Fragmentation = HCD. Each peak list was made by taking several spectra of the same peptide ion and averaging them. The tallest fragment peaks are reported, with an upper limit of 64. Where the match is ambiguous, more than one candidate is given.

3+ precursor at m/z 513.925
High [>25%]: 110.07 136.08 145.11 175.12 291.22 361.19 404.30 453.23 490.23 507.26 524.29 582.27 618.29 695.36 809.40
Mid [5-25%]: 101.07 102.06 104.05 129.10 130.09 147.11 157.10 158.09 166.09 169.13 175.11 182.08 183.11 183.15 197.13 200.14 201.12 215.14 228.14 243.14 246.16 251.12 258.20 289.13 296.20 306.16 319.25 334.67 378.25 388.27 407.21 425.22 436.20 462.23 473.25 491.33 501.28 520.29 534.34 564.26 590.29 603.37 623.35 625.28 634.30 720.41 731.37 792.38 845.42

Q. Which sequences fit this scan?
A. (itraq4)-TDEQLNLEFMR
Certainty: near certain

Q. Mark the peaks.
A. imm Q = 101.07, imm E = 102.06, imm M = 104.05, whole tag = 145.11, y1-17 = 158.09, y1 = 175.12, internal LN-28 = 200.14, internal LE-28 = 215.14, internal LN = 228.14, internal LE = 243.14, b1 = 246.16, y2-17 = 289.13, y2 = 306.16, b2 = 361.19, y3-17 = 436.20, y3 = 453.23, a3 = 462.23, b3 = 490.23, y4-18 = 564.26, y4 = 582.27, y9(2+) = 590.29, b4 = 618.29, y5 = 695.36, b5 = 731.37, y6-17 = 792.38, y6 = 809.40, b6 = 845.42

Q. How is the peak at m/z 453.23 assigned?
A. m/z 453.23 represents y3, namely the last 3 residues (FMR), charge 1+.